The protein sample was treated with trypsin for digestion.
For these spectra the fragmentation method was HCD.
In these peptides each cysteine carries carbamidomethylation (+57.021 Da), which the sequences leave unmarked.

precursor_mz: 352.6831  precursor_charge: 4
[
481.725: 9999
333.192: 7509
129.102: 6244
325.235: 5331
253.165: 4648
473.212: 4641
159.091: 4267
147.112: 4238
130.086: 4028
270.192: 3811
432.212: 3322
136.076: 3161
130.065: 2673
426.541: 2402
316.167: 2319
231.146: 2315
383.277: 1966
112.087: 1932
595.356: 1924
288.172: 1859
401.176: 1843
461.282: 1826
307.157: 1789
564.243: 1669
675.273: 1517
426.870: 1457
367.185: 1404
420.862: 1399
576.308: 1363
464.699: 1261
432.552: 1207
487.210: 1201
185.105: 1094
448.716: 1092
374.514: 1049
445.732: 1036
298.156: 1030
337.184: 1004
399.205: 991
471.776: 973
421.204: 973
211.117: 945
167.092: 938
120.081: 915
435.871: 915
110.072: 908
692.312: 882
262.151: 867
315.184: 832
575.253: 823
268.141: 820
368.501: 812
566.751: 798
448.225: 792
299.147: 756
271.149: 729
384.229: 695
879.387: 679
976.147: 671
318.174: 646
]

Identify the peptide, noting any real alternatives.
IRNQYREDWK
Match confidence: 99%

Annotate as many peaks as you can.
ion	m/z
y2	333.192
y1-H2O	129.102
b2-NH3	253.165
W immonium	159.091
y1	147.112
y1-NH3	130.086
b2	270.192
y9^3+	432.212
Y immonium	136.076
y2-NH3	316.167
R-NH3 immonium	112.087
internal RED	401.176
internal YRED	564.243
y5^2+	367.185
y6^2+	448.716
b9^3+	421.204
y3	448.225
b3	384.229
y6-NH3	879.387
Probably mixed in: LRLPDASRK [z=3] - b3 383.277, y4 461.282, y5 576.308, b5 595.356